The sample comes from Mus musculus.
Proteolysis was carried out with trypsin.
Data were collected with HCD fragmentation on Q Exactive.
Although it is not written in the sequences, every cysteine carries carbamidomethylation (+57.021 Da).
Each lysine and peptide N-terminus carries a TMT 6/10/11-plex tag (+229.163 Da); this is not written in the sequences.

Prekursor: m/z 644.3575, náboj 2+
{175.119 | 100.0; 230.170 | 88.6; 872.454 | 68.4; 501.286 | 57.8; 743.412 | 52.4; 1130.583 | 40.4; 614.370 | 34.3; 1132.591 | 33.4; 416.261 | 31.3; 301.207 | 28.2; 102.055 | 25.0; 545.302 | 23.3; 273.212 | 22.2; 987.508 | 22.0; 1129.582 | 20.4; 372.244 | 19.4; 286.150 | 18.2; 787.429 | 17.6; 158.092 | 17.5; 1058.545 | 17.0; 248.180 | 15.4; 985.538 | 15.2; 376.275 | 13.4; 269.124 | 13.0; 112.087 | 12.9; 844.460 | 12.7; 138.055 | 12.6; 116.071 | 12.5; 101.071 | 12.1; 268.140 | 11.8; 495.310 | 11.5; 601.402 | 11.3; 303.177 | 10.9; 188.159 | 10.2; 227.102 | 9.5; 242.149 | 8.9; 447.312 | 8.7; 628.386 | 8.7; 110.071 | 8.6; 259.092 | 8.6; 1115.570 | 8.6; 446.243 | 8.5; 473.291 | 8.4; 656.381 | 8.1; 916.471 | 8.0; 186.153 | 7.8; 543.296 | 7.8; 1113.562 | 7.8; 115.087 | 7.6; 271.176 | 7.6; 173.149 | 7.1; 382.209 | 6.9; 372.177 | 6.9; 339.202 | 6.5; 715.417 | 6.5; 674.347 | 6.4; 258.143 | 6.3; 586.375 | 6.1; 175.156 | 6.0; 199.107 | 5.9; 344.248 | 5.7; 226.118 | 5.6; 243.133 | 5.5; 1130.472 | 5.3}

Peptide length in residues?
Residues: 9.

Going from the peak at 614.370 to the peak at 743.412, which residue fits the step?
Difference 129.042, in line with glutamate (E) (residue mass 129.043).

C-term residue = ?
Residue: arginine (R).

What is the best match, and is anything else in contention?
AAEIEELQR (99%)

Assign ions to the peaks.
101.071 = imm. Q, 102.055 = imm. E, 112.087 = imm. R-NH3, 158.092 = y1-NH3, 175.119 = y1, 230.170 = cleaved tag, 242.149 = internal LQ, 243.133 = internal EI, 259.092 = internal EE, 273.212 = a1, 286.150 = y2-NH3, 301.207 = b1, 303.177 = y2, 344.248 = a2, 372.177 = internal EIE, 372.244 = b2, 416.261 = y3, 473.291 = a3, 501.286 = b3, 545.302 = y4, 586.375 = a4, 614.370 = b4, 674.347 = y5, 715.417 = a5, 743.412 = b5, 787.429 = y6, 844.460 = a6, 872.454 = b6, 916.471 = y7, 985.538 = b7, 987.508 = y8

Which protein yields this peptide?
Tuftelin (Tuft1, O08970), residues 226 to 234.

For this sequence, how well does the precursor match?
The m/z calculates to 644.3589, so the error is -2.2 ppm.

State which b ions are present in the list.
b1, b2, b3, b4, b5, b6 and b7.